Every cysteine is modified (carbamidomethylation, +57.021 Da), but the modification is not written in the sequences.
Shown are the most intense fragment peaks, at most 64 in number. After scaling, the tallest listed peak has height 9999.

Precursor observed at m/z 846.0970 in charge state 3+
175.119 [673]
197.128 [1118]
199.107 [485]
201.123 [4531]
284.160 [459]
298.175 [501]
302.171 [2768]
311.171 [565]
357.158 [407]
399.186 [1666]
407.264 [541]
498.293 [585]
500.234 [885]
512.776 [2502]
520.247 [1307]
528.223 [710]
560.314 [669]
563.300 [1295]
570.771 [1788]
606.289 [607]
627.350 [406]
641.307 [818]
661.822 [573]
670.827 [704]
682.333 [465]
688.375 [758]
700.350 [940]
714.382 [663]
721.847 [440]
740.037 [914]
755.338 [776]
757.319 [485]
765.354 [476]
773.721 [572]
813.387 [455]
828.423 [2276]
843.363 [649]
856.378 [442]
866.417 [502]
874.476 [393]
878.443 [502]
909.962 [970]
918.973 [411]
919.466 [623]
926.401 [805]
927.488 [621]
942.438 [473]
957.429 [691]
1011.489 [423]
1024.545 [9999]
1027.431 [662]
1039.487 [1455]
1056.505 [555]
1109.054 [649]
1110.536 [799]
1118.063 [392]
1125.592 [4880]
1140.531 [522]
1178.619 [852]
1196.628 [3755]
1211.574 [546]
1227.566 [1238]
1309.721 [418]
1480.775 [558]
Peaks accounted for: 197.128: internal-PV, 199.107: internal-TP, 201.123: b2, 284.160: b3-H2O, 298.175: internal-VTP, 302.171: b3, 311.171: internal-PVN, 357.158: internal-PCV, 399.186: internal-PVSD, 407.264: y3, 498.293: b5, 512.776: y9++, 528.223: internal-PCVGN, 563.300: y10++, 627.350: y5, 641.307: internal-PCVGNL, 682.333: b7-H2O, 700.350: b7, 714.382: y6, 828.423: y7, 909.962: y17-H2O++, 918.973: y17++, 927.488: y8, 957.429: b9, 1011.489: y19-NH3++, 1024.545: y9, 1056.505: b10, 1109.054: y21-H2O++, 1118.063: y21++, 1125.592: y10, 1178.619: y11-H2O, 1196.628: y11, 1227.566: b12, 1309.721: y12, 1480.775: y14
Possible peptides: {"TVTPVSDPCVGNLATPVNSGYFIK": "firm, 99%"}
Molecular formula: C113H178N28O36S | Mass error: +0.5 ppm | Share of listed intensity explained: 71% | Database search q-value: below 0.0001 | Precursor neutral mass: 2535.269 Da

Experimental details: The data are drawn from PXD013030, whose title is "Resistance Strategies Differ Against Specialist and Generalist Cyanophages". Sample details: organism: Synechococcus; treatment: uninfected. Digestion: trypsin. Setup: Q Exactive, HCD.